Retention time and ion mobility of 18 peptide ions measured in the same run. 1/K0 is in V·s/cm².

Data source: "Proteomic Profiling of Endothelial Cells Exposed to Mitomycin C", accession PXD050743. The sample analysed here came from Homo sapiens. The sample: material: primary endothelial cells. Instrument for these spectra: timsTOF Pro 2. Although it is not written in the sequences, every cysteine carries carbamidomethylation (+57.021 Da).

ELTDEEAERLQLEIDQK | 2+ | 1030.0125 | 33.7 min | 1.190
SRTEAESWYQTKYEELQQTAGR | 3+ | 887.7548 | 29.2 min | 0.982
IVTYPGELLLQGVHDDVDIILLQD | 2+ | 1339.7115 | 63.5 min | 1.385
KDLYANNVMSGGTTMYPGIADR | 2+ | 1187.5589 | 34.6 min | 1.263
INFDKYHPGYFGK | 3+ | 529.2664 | 25.2 min | 0.816
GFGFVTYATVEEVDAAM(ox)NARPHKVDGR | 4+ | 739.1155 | 42.4 min | 0.962
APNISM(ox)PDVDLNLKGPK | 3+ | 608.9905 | 31.3 min | 0.898
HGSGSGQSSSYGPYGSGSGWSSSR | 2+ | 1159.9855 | 14.9 min | 1.188
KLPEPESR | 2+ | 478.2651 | 8.2 min | 0.825
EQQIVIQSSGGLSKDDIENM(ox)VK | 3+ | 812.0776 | 28.3 min | 0.963
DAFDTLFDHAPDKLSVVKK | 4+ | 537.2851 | 43.6 min | 0.792
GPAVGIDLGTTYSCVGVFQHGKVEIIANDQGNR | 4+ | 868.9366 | 49.1 min | 1.052
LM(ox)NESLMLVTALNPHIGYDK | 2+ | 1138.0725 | 53.3 min | 1.372
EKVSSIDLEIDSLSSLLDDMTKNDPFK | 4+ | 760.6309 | 63.0 min | 0.975
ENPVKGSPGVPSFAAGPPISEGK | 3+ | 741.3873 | 33.1 min | 0.895
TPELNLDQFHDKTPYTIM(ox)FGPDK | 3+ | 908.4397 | 45.7 min | 1.052
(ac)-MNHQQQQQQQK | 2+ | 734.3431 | 5.9 min | 0.994
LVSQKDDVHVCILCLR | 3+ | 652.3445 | 33.9 min | 0.913